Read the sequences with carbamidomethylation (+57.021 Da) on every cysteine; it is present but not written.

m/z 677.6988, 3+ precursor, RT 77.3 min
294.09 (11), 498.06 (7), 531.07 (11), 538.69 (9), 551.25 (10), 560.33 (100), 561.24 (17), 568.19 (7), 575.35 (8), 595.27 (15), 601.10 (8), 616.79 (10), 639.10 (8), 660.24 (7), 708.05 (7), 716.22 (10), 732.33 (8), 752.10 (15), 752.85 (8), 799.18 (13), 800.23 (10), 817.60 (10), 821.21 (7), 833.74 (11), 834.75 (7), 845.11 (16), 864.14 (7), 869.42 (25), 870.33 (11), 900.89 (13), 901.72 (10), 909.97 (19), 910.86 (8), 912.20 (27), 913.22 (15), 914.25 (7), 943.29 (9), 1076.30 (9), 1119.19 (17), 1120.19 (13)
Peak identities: 294.09: y2 | 560.33: y10(2+) | 568.19: b5 | 575.35: b11-H2O(2+) | 616.79: y11(2+) | 639.10: b6 | 732.33: y13(2+) | 799.18: b7 | 833.74: b15(2+) | 864.14: y7 | 869.42: b16(2+) | 900.89: y16-H2O(2+) | 909.97: y16(2+) | 912.20: b8 | 913.22: b8+i | 943.29: b17(2+) | 1119.19: y10 | 1120.19: y10+i
Putative IDs:
  VIIELACIPSAEEQLAFK	fairly high
Elemental formula: C92H151N21O28S
Calculated mass: 2030.0758 Da
Mass error: -0.6 ppm
Explained intensity: 59%
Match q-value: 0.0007
Neutral mass: 2030.075 Da
Cleavage: one end was not made by the enzyme
Order taken from the database: V1-I2, I3-L5, P9-A11, E12-L15

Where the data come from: Digestion: trypsin. These are CID spectra. MS2 resolution: low (0.5 m/z tolerance).